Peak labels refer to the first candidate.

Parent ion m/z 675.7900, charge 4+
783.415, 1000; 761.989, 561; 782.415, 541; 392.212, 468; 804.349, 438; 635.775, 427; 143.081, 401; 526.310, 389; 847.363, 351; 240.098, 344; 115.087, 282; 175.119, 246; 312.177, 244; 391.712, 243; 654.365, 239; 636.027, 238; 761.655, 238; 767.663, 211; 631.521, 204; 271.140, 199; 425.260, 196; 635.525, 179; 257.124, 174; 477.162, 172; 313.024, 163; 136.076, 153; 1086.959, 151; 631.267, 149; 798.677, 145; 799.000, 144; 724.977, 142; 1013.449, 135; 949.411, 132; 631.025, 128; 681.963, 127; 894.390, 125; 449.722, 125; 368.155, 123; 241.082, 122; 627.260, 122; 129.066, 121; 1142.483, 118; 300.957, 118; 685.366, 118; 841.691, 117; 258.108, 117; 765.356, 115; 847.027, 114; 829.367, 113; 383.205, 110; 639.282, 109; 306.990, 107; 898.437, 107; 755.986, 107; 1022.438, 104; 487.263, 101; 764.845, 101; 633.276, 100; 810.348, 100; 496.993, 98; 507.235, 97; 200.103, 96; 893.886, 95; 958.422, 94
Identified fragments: y1 at 175.119, y2 at 312.177, y3 at 425.260, y4 at 526.310, y5 at 654.365, y6 at 783.415, y6^2 at 392.212, y7 at 898.437, y7^2 at 449.722, y8^2 at 507.235, y12^2 at 764.845, y13^2 at 829.367, y14^2 at 893.886, y16^2 at 1022.438, y16^3 at 681.963, y17^2 at 1086.959, y17^3 at 724.977, b2 at 143.081, b3 at 271.140, y6-H2O^2 at 383.205, y15-NH3^2 at 949.411, y18-H2O^2 at 1142.483, a2 at 115.087, AQ internal at 200.103, QQ internal at 257.124, QQ(deam) internal at 258.108, y14^2 M+1 at 894.390
Possible sequences: {"AAQQQ(deam)EEQEEKEEEDDEQTLHR": "low, 50%", "AAQQ(deam)QEEQEEKEEEDDEQTLHR": "very low, 30%", "AAQQQEEQEEKEEEDDEQTLHR as its M+1 isotope": "very low, 15%"}
Precursor neutral mass: 2699.131 Da

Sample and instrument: Species: Homo sapiens. Protein cleavage by trypsin. Peptide fragmentation: HCD.